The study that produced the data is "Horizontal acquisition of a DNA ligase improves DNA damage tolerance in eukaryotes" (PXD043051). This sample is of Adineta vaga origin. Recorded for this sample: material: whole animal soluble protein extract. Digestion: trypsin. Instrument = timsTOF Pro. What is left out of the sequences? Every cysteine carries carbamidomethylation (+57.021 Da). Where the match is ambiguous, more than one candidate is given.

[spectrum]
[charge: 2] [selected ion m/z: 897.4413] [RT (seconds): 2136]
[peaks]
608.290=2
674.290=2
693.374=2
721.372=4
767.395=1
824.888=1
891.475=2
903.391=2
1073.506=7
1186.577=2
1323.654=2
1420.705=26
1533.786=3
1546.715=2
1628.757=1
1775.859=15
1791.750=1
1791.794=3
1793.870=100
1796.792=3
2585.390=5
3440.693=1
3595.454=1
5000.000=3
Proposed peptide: EMLPHIGITQHCETK 0.99
Mods: only the fixed ones; Explained intensity: 82%; Neutral mass: 1792.868 Da; Residues the ladder does not order: E1-M2, G7-I8, T9-Q10, H11-E13, T14-K15
Peak labels: 1793.87 p, 1420.71 y_12, 1073.51 y_9, 721.37 b_6, 1533.79 y_13, 608.29 b_5, 1546.72 b_13, 1186.58 y_10, 674.29 y_5, 903.39 y_7, 1323.65 y_11, 693.37 a_6, 891.48 b_8, 767.40 y_13(2+)